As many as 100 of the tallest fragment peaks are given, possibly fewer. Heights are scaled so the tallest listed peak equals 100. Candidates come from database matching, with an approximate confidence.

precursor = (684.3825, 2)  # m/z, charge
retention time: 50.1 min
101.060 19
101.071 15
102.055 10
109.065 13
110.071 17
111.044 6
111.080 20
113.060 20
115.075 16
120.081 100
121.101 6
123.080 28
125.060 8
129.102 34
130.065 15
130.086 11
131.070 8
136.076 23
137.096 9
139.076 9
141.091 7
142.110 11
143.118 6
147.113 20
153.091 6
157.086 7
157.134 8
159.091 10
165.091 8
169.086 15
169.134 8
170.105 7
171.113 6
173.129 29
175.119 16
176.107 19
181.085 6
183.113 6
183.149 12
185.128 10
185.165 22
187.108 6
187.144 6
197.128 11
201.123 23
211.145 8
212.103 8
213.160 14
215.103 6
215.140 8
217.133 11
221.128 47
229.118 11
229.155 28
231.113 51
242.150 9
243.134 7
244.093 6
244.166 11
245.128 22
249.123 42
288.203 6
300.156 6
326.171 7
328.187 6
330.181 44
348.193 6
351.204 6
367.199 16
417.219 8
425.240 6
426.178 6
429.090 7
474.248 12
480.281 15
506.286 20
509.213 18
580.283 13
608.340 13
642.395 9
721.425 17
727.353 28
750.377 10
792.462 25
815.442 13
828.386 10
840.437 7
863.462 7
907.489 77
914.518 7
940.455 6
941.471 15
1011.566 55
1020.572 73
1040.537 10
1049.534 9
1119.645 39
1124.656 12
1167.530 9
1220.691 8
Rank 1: FTVLDALQLGYK (confidence 99%)
Mods: none
Formula: C65H102N14O18
Monoisotopic mass: 1366.7497 Da
Share of listed intensity explained: 42%
Bonds covered: 10 of 11
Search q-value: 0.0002
Measured neutral mass: 1366.750 Da
Stretches of unproven order: G10-Y11
Fragment matches: Q immonium at 101.071; F immonium at 120.081; y1-H2O at 129.102; y1-NH3 at 130.086; Y immonium at 136.076; y1 at 147.113; a2 at 221.128; b2-H2O at 231.113; b2 at 249.123; int(LDA) at 300.156; int(VLD) at 328.187; b3-H2O at 330.181; b3 at 348.193; y3 at 367.199; y4 at 480.281; y5 at 608.340; y6 at 721.425; y7 at 792.462; y8 at 907.489; y9 at 1020.572; y10 at 1119.645; y11 at 1220.691

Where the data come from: The enzyme used for digestion was trypsin. The fragmentation method was HCD, and the measurements were made on Orbitrap Exploris 480.